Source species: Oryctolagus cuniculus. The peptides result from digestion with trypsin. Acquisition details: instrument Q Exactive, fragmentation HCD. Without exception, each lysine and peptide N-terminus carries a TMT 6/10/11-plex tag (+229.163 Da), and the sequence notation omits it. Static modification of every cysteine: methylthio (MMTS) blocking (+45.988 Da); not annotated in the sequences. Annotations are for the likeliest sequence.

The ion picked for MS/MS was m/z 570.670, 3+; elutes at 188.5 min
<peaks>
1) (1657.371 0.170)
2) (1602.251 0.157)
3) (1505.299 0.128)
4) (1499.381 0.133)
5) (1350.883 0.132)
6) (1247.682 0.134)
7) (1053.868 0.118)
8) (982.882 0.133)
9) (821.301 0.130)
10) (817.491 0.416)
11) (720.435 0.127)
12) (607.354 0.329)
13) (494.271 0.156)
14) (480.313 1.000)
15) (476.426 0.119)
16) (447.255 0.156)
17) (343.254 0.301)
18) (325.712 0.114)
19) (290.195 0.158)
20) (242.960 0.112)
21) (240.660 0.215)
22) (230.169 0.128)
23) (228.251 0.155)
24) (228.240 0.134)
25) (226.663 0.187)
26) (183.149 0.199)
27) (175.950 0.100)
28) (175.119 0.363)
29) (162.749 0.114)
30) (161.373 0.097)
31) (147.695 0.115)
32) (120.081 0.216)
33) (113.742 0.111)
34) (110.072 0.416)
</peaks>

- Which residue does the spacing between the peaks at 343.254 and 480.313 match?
  A residue mass of 137.059, that of histidine (H), matches the observed gap of 137.059.

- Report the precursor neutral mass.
  It is 1708.988 Da, since (m/z − 1.00728) × 3 gives that value.

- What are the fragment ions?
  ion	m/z
b2	480.313
y7	817.491
imm(H)	110.072
y1	175.119
y5	607.354
b1	343.254
imm(F)	120.081
b2^2	240.660
b3^2	290.195
b6^2	447.255
y4	494.271
cleaved tag	230.169
y6	720.435
b4^2	325.712

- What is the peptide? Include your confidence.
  {"LHVANEPILAFTR": "almost certain, 99%"}

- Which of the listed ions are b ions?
  b1, b2, b3, b4 and b6.